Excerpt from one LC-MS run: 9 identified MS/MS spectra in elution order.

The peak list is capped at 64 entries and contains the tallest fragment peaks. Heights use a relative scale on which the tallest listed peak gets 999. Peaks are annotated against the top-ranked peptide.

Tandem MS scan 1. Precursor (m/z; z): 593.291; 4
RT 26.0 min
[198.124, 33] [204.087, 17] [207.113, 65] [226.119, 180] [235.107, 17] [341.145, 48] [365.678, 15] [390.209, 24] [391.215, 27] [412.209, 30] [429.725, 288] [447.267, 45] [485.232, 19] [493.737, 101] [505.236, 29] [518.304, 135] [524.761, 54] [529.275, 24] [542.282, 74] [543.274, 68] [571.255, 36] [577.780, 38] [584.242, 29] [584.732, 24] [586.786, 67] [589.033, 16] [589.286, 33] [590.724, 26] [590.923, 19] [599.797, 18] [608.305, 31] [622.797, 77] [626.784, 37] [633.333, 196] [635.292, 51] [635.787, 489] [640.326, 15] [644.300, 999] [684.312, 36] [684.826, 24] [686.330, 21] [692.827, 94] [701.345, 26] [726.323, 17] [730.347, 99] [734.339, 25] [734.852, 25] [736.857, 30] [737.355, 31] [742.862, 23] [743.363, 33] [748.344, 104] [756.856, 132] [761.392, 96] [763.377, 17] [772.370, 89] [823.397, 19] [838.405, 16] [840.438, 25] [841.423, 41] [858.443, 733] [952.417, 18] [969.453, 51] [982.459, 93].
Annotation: 644.300 (b11^2), 858.443 (y8), 635.787 (b11-NH3^2), 429.725 (y8^2), 633.333 (y6), 226.119 (internal PQ), 518.304 (y5), 756.856 (b13^2), 748.344 (b13-NH3^2), 493.737 (b8^2), 761.392 (y7), 692.827 (b12^2), 542.282 (y10^2), 543.274 (b9^2), 586.786 (b10^2), 635.292 (b11-H2O^2), 341.145 (internal DPQ), 447.267 (y4), 841.423 (y8-NH3), 577.780 (b10-H2O^2), 684.312 (b12-NH3^2), 589.286 (precursor-NH3^4 13C), 198.124 (internal PQ-CO), 840.438 (y8-H2O), 599.797 (y11^2), 726.323 (b5-NH3), 589.033 (precursor-NH3^4)
ID: (carb)-RREEEVSGVSDPQPQDAGSRK, probability 0.99
Monoisotopic mass: 2369.1320 Da | Source protein: E3 SUMO-protein ligase CBX4 (CBX4, O00257) | Order not shown by the fragments: R1-G8, G18-K21

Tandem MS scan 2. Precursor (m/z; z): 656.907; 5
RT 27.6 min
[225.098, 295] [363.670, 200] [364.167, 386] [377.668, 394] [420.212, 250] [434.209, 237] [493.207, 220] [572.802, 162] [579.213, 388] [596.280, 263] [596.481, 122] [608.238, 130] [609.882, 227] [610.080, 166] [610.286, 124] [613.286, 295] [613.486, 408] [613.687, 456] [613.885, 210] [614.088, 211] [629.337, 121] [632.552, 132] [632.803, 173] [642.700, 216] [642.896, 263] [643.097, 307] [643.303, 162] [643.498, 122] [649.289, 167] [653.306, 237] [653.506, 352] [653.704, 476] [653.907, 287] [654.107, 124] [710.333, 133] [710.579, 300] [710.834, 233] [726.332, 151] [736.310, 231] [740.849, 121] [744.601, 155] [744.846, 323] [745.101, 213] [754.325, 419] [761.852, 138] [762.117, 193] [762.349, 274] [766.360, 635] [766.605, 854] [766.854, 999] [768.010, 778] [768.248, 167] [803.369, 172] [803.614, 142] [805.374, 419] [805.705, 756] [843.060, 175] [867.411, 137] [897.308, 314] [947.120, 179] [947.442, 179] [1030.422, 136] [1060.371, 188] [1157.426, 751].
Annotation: 805.705 (y20^3 13C), 1157.426 (y9), 653.704 (precursor-NH3^5 13C), 613.687 (y26^5 13C2), 754.325 (b7), 805.374 (y20^3), 613.486 (y26^5 13C), 377.668 (b7^2), 579.213 (y9^2), 364.167 (y3), 653.506 (precursor-NH3^5), 897.308 (y7), 643.097 (y27^5 13C2), 613.286 (y26^5), 653.907 (precursor-NH3^5 13C2), 642.896 (y27^5 13C), 434.209 (b8^2), 653.306 (precursor-H2O^5), 493.207 (y4), 642.700 (y27^5), 613.885 (y26^5 13C3), 1060.371 (y8), 843.060 (y21^3), 643.303 (b12-NH3^2), 726.332 (a7), 867.411 (b8), 608.238 (y5), 654.107 (precursor-NH3^5 13C3)
ID: AFSHSSHLIGHQRIHTGEKPYEC(cam)DEC(cam)GK, probability 0.90
Monoisotopic mass: 3279.4938 Da | Source protein: Zinc finger protein with KRAB and SCAN domains 8 (ZKSCAN8, Q15776) | Order not shown by the fragments: S3-H7, I9-K19, E22-C23, C26-K28

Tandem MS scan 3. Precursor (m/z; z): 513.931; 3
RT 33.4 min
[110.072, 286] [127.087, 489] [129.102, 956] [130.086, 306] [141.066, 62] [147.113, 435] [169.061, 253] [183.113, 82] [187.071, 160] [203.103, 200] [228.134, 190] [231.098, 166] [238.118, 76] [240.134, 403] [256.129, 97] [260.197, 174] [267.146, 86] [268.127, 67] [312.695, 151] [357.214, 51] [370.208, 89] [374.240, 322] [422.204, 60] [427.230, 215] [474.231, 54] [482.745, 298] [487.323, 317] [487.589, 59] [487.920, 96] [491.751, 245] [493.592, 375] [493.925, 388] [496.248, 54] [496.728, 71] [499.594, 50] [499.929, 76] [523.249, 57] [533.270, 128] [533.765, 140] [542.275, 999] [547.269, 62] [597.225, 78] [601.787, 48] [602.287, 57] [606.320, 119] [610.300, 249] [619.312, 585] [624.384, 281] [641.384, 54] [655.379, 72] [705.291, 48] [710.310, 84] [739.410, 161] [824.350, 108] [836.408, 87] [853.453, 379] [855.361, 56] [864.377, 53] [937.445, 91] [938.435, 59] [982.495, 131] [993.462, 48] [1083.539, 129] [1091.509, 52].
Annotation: 542.275 (y9^2), 129.102 (y1-H2O), 147.113 (y1), 853.453 (y7), 374.240 (y3), 487.323 (y4), 130.086 (y1-NH3), 482.745 (y8-H2O^2), 110.072 (imm. H), 624.384 (y5), 491.751 (y8^2), 427.230 (y7^2), 203.103 (internal TE-CO), 228.134 (internal IN), 260.197 (y2), 231.098 (internal TE), 739.410 (y6), 312.695 (y5^2), 533.765 (y9-NH3^2), 982.495 (y8), 1083.539 (y9), 533.270 (y9-H2O^2), 606.320 (y10^2), 370.208 (y6^2), 357.214 (y3-NH3)
ID: (carb)-EGVKTENDHINLK, probability 0.95
Monoisotopic mass: 1538.7689 Da | Source protein: Small ubiquitin-related modifier 3 (SUMO3, P55854) | Order not shown by the fragments: E1-V3

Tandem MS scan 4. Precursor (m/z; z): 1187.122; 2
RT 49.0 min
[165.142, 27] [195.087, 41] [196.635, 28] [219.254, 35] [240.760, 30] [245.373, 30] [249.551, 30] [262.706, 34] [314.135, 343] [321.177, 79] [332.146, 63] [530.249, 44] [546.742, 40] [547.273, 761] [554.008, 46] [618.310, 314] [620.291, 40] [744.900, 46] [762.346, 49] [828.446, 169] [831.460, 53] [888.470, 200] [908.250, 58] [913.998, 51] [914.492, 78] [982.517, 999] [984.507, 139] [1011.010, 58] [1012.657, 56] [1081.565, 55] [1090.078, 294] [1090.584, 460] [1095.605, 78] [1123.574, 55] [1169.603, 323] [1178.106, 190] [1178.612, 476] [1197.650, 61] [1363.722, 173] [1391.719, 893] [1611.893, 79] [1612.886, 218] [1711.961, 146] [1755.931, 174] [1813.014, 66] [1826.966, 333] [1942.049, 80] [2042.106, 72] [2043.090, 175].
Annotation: 982.517 (y10), 1391.719 (b12), 547.273 (y5), 1178.612 (precursor-NH3^2), 1090.584 (y20^2 13C), 314.135 (b3-H2O), 1826.966 (b17), 618.310 (y6), 1090.078 (y20^2), 1178.106 (precursor-H2O^2), 1755.931 (b16), 1363.722 (a12), 828.446 (y8), 1611.893 (y15), 321.177 (y3), 1095.605 (y11), 2042.106 (y19), 332.146 (b3), 1081.565 (y20-NH3^2), 762.346 (b7), 530.249 (y5-NH3), 195.087 (b2)
ID: GHHTETVFNRVLPGPIAPESSK, probability 0.90
Monoisotopic mass: 2372.2237 Da | Source protein: Chromodomain-helicase-DNA-binding protein 8 (CHD8, Q9HCK8) | Order not shown by the fragments: G1-H2, T4-V7, F8-V11, P13-G14, P15-I16, P18-E19, S20-K22

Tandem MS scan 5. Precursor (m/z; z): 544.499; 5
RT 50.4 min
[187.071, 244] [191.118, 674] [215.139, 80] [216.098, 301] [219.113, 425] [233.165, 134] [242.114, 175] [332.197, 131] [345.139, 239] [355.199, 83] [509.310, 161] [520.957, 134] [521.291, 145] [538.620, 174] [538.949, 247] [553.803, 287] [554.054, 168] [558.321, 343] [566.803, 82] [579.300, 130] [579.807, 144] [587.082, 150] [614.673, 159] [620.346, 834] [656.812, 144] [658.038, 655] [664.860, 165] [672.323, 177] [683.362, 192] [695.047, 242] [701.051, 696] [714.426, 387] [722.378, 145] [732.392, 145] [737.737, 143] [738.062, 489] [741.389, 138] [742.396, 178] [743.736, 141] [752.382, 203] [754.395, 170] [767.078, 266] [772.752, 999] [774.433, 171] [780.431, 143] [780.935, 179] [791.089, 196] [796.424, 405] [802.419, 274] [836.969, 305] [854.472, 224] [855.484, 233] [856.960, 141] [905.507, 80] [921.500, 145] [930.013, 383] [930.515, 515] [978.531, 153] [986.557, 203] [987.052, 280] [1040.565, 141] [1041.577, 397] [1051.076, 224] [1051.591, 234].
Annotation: 772.752 (y19^3), 620.346 (y15^3), 701.051 (y17^3), 658.038 (y16^3), 930.515 (y15^2 13C), 796.424 (y20^3), 930.013 (y15^2), 558.321 (y14^3), 836.969 (y14^2), 987.052 (y16^2 13C), 345.139 (internal SQE), 1051.076 (y17^2), 986.557 (y16^2), 780.935 (y13^2 13C), 921.500 (y15-NH3^2), 780.431 (y13^2), 743.736 (y18^3), 332.197 (b3)
ID: ALFASQELWLNHRQTHLRATPTK, probability 0.90
Monoisotopic mass: 2717.4514 Da | Source protein: Zinc finger protein 574 (ZNF574, Q6ZN55) | Order not shown by the fragments: A1-F3, N11-K23

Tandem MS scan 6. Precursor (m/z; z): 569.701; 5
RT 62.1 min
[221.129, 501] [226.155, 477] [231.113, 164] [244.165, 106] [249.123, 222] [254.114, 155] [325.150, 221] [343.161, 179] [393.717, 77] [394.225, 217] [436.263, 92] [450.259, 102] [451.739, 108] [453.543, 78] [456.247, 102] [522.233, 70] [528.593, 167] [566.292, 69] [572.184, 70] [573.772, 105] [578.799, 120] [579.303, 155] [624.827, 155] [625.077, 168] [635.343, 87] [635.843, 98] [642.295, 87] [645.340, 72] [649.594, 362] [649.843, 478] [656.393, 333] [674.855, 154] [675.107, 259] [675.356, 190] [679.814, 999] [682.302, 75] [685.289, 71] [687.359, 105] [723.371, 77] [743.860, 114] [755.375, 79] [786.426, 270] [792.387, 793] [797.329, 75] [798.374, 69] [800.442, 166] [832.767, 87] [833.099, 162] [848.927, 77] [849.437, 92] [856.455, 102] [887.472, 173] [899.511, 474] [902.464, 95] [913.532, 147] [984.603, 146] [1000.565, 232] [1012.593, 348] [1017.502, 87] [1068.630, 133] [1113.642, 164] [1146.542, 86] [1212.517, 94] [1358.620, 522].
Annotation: 679.814 (y12^2), 792.387 (y14^2), 1358.620 (y12), 221.129 (a2), 249.123 (b2), 394.225 (y7^2), 528.593 (y14^3), 231.113 (b2-H2O), 833.099 (y22^3 13C), 743.860 (y13^2), 451.739 (y8^2), 573.772 (y10^2), 902.464 (y8), 832.767 (y22^3), 1017.502 (y9), 1146.542 (y10), 453.543 (y12^3), 848.927 (y15^2), 682.302 (internal PKPDED), 572.184 (internal PDEDD), 566.292 (y15^3)
ID: FTVTRPFQGLIPKPDEDDANRLGEK selected as M+1, probability 0.90
Monoisotopic mass: 2842.4614 Da | Source protein: General transcription factor II-I repeat domain-containing protein 1 (GTF2IRD1, Q9UHL9) | Order not shown by the fragments: F1-T2, T4-L10, P14-D15, A19-K25

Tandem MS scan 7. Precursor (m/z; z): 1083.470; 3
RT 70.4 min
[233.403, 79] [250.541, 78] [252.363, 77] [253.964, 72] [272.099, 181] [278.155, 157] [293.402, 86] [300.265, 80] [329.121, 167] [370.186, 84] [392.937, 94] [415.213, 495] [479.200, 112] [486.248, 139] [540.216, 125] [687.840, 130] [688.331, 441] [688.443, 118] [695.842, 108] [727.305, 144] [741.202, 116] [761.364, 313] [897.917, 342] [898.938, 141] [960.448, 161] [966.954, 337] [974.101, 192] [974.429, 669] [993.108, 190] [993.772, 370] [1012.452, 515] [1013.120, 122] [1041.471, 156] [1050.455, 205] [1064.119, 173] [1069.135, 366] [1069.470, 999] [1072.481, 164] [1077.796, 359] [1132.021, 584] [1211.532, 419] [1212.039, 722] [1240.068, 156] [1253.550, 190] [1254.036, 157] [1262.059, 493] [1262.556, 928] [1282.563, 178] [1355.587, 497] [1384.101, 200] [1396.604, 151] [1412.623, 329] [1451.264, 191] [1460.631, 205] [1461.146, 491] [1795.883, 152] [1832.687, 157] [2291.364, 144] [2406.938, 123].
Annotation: 1262.556 (y20^2 13C), 1212.039 (y19^2 13C), 974.429 (y8-H2O), 415.213 (y3), 1262.059 (y20^2), 1211.532 (y19^2), 1077.796 (precursor-NH3^3), 897.917 (y14^2), 761.364 (y12^2), 1460.631 (y24^2), 1253.550 (y20-NH3^2), 272.099 (b4), 329.121 (b5), 278.155 (y2), 486.248 (y4), 540.216 (b8)
ID: (carb)-GGGGGPGGWTC(cam)GLC(cam)HSWFPERDEYVAHMK, probability 0.90
Monoisotopic mass: 3247.3811 Da | Source protein: Zinc finger protein 687 (ZNF687, Q8N1G0) | Order not shown by the fragments: G1-G4, P6-G8, C11-H15, S16-W17, F18-V25, M28-K29

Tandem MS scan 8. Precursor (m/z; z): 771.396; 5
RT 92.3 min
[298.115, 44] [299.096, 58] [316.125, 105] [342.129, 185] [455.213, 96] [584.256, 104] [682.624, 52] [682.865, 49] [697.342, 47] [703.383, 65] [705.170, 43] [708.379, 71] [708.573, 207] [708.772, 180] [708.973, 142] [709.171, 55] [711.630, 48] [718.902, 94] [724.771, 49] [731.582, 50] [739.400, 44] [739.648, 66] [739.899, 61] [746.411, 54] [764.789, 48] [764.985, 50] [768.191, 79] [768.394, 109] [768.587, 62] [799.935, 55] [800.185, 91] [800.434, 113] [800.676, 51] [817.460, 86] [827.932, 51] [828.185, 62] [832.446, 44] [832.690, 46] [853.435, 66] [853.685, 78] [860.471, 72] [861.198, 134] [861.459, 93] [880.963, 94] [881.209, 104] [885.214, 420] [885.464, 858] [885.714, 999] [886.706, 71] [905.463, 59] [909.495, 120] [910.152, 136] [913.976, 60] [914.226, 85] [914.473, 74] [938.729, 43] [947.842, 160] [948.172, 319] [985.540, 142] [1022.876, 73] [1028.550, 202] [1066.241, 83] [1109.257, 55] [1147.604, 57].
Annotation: 948.172 (y23^3 13C), 1028.550 (y25^3), 947.842 (y23^3), 985.540 (y24^3), 909.495 (y22^3), 316.125 (b3), 817.460 (y20^3), 1066.241 (y26^3), 860.471 (y21^3), 703.383 (y17^3), 299.096 (b3-NH3), 1147.604 (y28^3), 1109.257 (y27^3), 746.411 (y6-H2O), 298.115 (b3-H2O)
ID: NSNPDEIEIDFETLKPSTLRELERYVTSC(cam)LRK, probability 0.90
Monoisotopic mass: 3851.9364 Da | Source protein: Bromodomain-containing protein 4 (BRD4, O60885) | Order not shown by the fragments: N1-N3, T13-K15, P16-K32

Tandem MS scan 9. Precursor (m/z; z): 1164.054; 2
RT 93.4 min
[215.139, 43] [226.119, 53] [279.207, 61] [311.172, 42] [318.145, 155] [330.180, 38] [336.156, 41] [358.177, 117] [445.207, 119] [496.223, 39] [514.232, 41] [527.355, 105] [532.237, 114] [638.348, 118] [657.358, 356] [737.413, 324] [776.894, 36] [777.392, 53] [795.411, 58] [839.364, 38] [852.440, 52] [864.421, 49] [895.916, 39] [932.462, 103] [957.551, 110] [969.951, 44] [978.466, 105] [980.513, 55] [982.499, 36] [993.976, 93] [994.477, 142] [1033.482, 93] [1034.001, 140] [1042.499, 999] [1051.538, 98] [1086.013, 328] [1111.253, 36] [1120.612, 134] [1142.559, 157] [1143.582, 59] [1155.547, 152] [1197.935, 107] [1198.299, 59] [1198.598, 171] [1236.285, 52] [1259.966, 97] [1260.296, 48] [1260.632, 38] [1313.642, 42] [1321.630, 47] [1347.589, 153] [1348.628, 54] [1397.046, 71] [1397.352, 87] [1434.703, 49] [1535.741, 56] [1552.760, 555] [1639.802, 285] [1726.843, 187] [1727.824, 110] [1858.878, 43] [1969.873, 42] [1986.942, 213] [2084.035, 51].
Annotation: 1042.499 (y18^2), 1552.760 (y13), 1086.013 (y19^2), 737.413 (y6), 1639.802 (y14), 1986.942 (y17), 1726.843 (y15), 1198.598 (y10), 1155.547 (precursor-NH3^2), 994.477 (y17^2 13C), 1034.001 (y18-NH3^2), 445.207 (internal SPPY), 638.348 (y5), 358.177 (internal PPY), 1051.538 (y9), 1033.482 (y18-H2O^2), 993.976 (y17^2), 1535.741 (y13-NH3), 980.513 (y8), 777.392 (y13^2 13C), 226.119 (b2-H2O), 852.440 (y7), 776.894 (y13^2)
ID: (carb)-LSPPYSSPQEFAQDVGRMFK, probability 0.90
Monoisotopic mass: 2326.1052 Da | Source protein: Transcription intermediary factor 1-beta (TRIM28, Q13263) | Order not shown by the fragments: P4-Y5, P8-E10, G16-K20

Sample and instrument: organism=Homo sapiens. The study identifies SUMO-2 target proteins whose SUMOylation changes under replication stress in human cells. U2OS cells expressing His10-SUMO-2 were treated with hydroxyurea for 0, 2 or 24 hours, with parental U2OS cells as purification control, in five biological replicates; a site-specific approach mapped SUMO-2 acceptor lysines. Experimental condition: strain: U2OS; treatment: untreated; time: 0 h; extract: His10-SUMO-2 conjugate purification (denaturing). Digestion protease: trypsin. The peptide ions were fragmented by HCD.